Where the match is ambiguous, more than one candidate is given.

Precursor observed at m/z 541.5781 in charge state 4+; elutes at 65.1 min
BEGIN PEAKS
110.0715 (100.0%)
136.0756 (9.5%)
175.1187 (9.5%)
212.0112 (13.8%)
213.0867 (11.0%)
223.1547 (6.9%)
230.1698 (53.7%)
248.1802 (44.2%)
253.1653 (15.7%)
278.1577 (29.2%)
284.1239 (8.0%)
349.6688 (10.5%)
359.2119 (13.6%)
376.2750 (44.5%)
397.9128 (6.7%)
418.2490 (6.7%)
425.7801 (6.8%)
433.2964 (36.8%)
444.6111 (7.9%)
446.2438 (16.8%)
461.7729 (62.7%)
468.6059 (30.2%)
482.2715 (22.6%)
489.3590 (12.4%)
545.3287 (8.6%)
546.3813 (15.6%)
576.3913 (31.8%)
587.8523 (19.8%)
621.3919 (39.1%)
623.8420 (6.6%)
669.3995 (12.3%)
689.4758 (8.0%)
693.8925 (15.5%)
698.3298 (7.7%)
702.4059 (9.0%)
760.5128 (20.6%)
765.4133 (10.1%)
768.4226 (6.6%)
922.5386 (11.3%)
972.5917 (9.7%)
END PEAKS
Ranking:
1. (tmt)-K(tmt)GYDLRPDAISIK(tmt)	0.99
PTMs: a TMT 6/10/11-plex tag on the N-terminus, a TMT 6/10/11-plex tag on K1 and a TMT 6/10/11-plex tag on K13 | Elemental formula: C90[13C]12H170N21[15N]3O26 | Theoretical neutral mass: 2162.3032 Da | Matched intensity: 52% | Species: Equus caballus | Measured neutral mass: 2162.283 Da | Residues the ladder does not order: K1-D4, L5-R6, P7-D8
Explained peaks:
BEGIN PEAKS
110.0715 (100.0%) = ?
136.0756 (9.5%) = immonium Y
175.1187 (9.5%) = ?
212.0112 (13.8%) = ?
213.0867 (11.0%) = PD internal
223.1547 (6.9%) = ?
230.1698 (53.7%) = tag ion
248.1802 (44.2%) = ?
253.1653 (15.7%) = ?
278.1577 (29.2%) = ?
284.1239 (8.0%) = PDA internal
349.6688 (10.5%) = ?
359.2119 (13.6%) = ?
376.2750 (44.5%) = y1
397.9128 (6.7%) = b6^3
418.2490 (6.7%) = ?
425.7801 (6.8%) = ?
433.2964 (36.8%) = ?
444.6111 (7.9%) = ?
446.2438 (16.8%) = ?
461.7729 (62.7%) = b4^2
468.6059 (30.2%) = b8^3
482.2715 (22.6%) = DLRP internal
489.3590 (12.4%) = y2
545.3287 (8.6%) = ?
546.3813 (15.6%) = ?
576.3913 (31.8%) = y3
587.8523 (19.8%) = b6-NH3^2
621.3919 (39.1%) = y9^2
623.8420 (6.6%) = ?
669.3995 (12.3%) = ?
689.4758 (8.0%) = y4
693.8925 (15.5%) = b8-NH3^2
698.3298 (7.7%) = ?
702.4059 (9.0%) = b8^2
760.5128 (20.6%) = y5
765.4133 (10.1%) = ?
768.4226 (6.6%) = ?
922.5386 (11.3%) = b4
972.5917 (9.7%) = y7
END PEAKS

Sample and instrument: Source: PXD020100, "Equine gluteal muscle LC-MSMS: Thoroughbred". Organism: Equus caballus. Snap-frozen gluteus medius lysed in RIPA with protease inhibitors, FASP trypsin digestion, TMT11 labelling, fractionation, 125 min PepMap RSLC nanoLC, Q Exactive HF-X, top-20 HCD (120k MS1, 45k MS2). Recorded for this sample: strain: Thoroughbred; material: gluteus medius muscle; mixed groups: 5 RER-susceptible and 5 control horses in one TMT11 multiplex. The peptides come from proteins digested with trypsin.